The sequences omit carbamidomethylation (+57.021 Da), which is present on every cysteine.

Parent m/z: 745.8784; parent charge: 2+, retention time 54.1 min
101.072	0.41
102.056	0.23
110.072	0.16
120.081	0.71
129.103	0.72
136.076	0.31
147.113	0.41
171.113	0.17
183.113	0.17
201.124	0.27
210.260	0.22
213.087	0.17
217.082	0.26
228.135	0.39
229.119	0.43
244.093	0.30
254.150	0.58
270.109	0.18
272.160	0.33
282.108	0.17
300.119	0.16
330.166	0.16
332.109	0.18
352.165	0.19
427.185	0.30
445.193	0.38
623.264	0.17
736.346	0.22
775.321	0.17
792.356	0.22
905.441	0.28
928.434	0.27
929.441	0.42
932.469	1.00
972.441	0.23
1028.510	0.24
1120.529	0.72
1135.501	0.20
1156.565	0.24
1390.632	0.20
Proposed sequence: ASLVSQLCADVAEK
Match probability: 90%
Other candidates: n/a
PTMs: only the fixed ones
Calculated monoisotopic mass: 1489.7446 Da
Error: -1.6 ppm
Share of listed intensity explained: 32%
Bond coverage: 5 of 13
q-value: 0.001
Protein: BRO1 domain-containing protein BROX-like (LOC116297724, A0A6P8IAX6)
Position in protein: 197-210
Residues whose order the peaks leave open: A1-L3, S5-Q6, C8-E13
What each peak is:
imm Q: 101.072
imm E: 102.056
y1-H2O: 129.103
y1: 147.113
b3-H2O: 254.150
b3: 272.160
y3-NH3: 330.166
y7: 792.356
y8: 905.441
y10: 1120.529

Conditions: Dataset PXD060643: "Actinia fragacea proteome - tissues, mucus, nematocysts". Derived from Actinia fragacea. Recorded for this sample: extract: SDT buffer protein extract, trypsin digest. The sample was digested using trypsin. Spectra were acquired by HCD fragmentation; the instrument was Q Exactive HF.